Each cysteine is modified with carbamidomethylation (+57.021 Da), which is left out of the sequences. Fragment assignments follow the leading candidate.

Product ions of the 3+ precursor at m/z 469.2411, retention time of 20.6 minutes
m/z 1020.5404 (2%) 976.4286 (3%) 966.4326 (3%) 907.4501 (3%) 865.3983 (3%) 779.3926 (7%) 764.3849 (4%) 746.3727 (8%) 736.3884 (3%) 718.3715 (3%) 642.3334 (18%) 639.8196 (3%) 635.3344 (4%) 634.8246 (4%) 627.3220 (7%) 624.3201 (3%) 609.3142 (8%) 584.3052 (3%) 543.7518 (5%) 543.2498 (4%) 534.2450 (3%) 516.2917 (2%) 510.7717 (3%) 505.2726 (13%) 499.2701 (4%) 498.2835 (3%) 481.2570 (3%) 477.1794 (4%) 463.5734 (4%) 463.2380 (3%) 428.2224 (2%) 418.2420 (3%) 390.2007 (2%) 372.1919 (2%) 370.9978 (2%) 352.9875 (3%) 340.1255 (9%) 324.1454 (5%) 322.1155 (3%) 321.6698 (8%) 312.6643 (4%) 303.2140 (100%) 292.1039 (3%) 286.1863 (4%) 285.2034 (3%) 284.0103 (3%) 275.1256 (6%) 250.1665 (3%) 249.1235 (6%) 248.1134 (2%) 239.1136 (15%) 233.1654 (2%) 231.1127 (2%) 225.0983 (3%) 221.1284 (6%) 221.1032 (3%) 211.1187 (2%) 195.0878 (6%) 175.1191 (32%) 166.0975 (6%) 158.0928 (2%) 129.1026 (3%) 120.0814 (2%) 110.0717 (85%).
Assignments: 110.0717 immonium H, 120.0814 immonium F, 158.0928 y1-NH3, 175.1191 y1, 211.1187 a2, 221.1032 b2-H2O, 221.1284 int(TF-CO), 225.0983 int(HS), 231.1127 int(TF-H2O), 239.1136 b2, 249.1235 int(TF), 275.1256 int(HH), 285.2034 y2-H2O, 286.1863 y2-NH3, 303.2140 y2, 312.6643 y5-H2O^2, 321.6698 y5^2, 322.1155 int(HSD-H2O), 340.1255 int(HSD), 390.2007 y6^2, 418.2420 y3, 463.2380 p-H2O^3, 463.5734 p-H2O^3 iso1, 481.2570 b4-H2O, 499.2701 b4, 505.2726 y4, 510.7717 y8^2, 543.2498 b9-H2O^2, 543.7518 b9-H2O^2 iso1, 584.3052 y9^2, 609.3142 b5-H2O, 624.3201 y5-H2O, 627.3220 b5, 634.8246 y10^2, 642.3334 y5, 736.3884 a6, 746.3727 b6-H2O, 764.3849 b6, 779.3926 y6, 907.4501 y7, 1020.5404 y8
Top hit: HTFLQHHSDKR, 99%
Modified residues: none; Molecular formula: C61H92N22O17; Calculated monoisotopic mass: 1404.7011 Da; Mass error: +0.3 ppm; Matched intensity: 85%; Bond coverage: 10 of 10; Observed mass: 1404.701 Da; Order taken from the database: none

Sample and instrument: The specimen is from Homo sapiens. Enzyme: trypsin. MS2 fragmentation method: HCD.